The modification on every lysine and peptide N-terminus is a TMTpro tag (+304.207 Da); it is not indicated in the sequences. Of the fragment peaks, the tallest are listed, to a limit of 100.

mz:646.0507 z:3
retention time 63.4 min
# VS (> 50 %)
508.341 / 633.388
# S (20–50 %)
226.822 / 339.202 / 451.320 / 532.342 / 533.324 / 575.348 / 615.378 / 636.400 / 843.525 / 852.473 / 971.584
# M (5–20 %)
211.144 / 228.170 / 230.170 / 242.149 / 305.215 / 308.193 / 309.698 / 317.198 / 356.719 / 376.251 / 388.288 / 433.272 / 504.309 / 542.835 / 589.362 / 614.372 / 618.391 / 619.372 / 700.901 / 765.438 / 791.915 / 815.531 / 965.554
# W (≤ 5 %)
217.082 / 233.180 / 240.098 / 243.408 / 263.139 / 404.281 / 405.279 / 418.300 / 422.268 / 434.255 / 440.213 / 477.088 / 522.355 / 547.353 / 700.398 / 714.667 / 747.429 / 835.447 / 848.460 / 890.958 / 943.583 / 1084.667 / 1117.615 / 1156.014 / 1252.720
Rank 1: QVTPLQLSEQGK
Confidence: 0.99
Modifications: only the fixed ones
Molecular formula: C73[13C]14H148N18[15N]4O26
Precursor mass error: +0.9 ppm
Share of listed intensity explained: 62%
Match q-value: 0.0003
Measured neutral mass: 1935.130 Da
Stretches of unproven order: P4-L5
Ions assigned: PL internal = 211.144, SE internal = 217.082, LQ internal = 242.149, intact tag = 305.215, PLQ internal = 339.202, a1 = 405.279, b1 = 433.272, y1 = 451.320, y2 = 508.341, b2 = 532.342, b3-H2O = 615.378, y3-H2O = 618.391, y3-NH3 = 619.372, b3 = 633.388, y3 = 636.400, y4-H2O = 747.429, y4 = 765.438, a5 = 815.531, y5-NH3 = 835.447, b5 = 843.525, y5 = 852.473, a6 = 943.583, y6 = 965.554, b6 = 971.584, b7 = 1084.667

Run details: Protein digestion was performed with trypsin. Tandem mass spectra were obtained on Orbitrap Fusion Lumos.